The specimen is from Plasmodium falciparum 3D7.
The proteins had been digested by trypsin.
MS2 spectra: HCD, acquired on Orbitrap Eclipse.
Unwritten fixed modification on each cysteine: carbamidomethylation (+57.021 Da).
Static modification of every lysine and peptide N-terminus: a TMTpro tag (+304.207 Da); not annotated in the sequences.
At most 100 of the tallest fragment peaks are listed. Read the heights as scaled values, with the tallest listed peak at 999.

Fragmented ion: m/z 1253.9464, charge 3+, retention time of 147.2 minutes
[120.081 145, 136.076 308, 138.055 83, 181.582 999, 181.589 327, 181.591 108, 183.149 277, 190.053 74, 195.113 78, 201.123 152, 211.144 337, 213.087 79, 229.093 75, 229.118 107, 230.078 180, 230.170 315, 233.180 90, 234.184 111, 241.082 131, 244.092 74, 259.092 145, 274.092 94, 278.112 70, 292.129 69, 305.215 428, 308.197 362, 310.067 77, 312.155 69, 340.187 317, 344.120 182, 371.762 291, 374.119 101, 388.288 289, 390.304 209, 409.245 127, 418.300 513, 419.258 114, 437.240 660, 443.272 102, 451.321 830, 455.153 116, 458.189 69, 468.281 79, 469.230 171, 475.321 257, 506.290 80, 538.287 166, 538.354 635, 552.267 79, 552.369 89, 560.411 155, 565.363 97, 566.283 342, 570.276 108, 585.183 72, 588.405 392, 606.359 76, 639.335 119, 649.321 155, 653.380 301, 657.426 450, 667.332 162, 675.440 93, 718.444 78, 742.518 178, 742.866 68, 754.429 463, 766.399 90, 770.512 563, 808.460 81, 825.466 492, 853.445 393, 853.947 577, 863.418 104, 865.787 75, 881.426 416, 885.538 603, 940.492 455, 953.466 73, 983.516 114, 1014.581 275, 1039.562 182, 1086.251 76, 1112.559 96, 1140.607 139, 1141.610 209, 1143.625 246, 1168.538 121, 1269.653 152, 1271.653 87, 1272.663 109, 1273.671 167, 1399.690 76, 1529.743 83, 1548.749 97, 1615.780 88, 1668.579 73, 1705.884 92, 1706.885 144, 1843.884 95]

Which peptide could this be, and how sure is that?
* LGLS[Phospho]IDEEENNDIDLPPLEETVDATDSK (prob. 99%)

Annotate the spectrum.
305.215 is intact tag | 308.197 is int. LPP | 340.187 is int. PLE | 344.120 is int. NND | 374.119 is int. DEE | 390.304 is a1 | 418.300 is b1 | 437.240 is int. PPLE | 451.321 is y1 | 458.189 is int. NDID | 469.230 is int. PLEE | 475.321 is b2 | 538.354 is y2 | 560.411 is a3 | 566.283 is int. PPLEE | 570.276 is int. PLEET | 588.405 is b3 | 653.380 is y3 | 657.426 is b4-H3PO4 | 667.332 is int. PPLEET | 754.429 is y4 | 770.512 is b5-H3PO4 | 825.466 is y5 | 853.445 is y13++ | 853.947 is y13++ M+1 | 885.538 is b6-H3PO4 | 940.492 is y6 | 983.516 is b6 | 1014.581 is b7-H3PO4 | 1039.562 is y7 | 1112.559 is b7 | 1140.607 is y8 | 1143.625 is b8-H3PO4 | 1269.653 is y9 | 1272.663 is b9-H3PO4 | 1273.671 is b9-H3PO4 M+1 | 1615.780 is b12-H3PO4 | 1705.884 is y13 | 1706.885 is y13 M+1 | 1843.884 is b14-H3PO4

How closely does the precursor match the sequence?
The calculated m/z comes out at 1253.9459, for an error of +0.4 ppm.

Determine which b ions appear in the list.
b1, b2, b3, b6 and b7.

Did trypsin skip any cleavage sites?
No missed sites.